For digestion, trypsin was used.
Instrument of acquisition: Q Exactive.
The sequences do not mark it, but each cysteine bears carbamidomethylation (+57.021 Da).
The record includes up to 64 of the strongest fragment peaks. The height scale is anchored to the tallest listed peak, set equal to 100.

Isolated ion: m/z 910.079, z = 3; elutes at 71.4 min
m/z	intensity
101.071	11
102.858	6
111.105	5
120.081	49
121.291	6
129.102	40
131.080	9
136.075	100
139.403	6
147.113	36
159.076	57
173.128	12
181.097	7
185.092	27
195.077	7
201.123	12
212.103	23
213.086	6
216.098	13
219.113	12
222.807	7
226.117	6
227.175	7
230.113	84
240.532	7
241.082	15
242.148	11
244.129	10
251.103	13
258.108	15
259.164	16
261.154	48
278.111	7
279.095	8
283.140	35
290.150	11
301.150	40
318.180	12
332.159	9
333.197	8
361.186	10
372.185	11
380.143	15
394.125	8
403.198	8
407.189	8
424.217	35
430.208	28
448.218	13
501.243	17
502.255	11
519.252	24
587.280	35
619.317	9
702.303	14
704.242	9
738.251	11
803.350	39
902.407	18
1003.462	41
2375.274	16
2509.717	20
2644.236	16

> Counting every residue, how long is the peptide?
It contains 24 residues.

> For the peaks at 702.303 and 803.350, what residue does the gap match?
Gap: 101.047 | Match: threonine (T) | Residue mass: 101.048

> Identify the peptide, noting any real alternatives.
#1 SAAAFAVYDDSQEELQTVTDYYNK, probability 99%

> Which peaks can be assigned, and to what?
101.071 (imm Q); 120.081 (imm F); 129.102 (y1-H2O); 131.080 (y2(2+)); 136.075 (imm Y); 147.113 (y1); 159.076 (b2); 173.128 (internal TV-CO); 201.123 (internal TV); 212.103 (b3-H2O); 216.098 (internal SQ); 219.113 (internal AF); 230.113 (b3); 242.148 (internal LQ); 244.129 (y2-NH3); 251.103 (internal YD-CO); 258.108 (internal QE); 261.154 (y2); 278.111 (internal YN); 279.095 (internal YD); 283.140 (b4-H2O); 290.150 (internal AAF); 301.150 (b4); 318.180 (internal FAV); 361.186 (internal AAAF); 380.143 (internal TDY); 394.125 (internal YDD); 407.189 (y3-NH3); 424.217 (y3); 430.208 (b5-H2O); 448.218 (b5); 501.243 (b6-H2O); 519.252 (b6); 587.280 (y4); 702.303 (y5); 803.350 (y6); 1003.462 (y8)

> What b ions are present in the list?
b2, b3, b4, b5 and b6.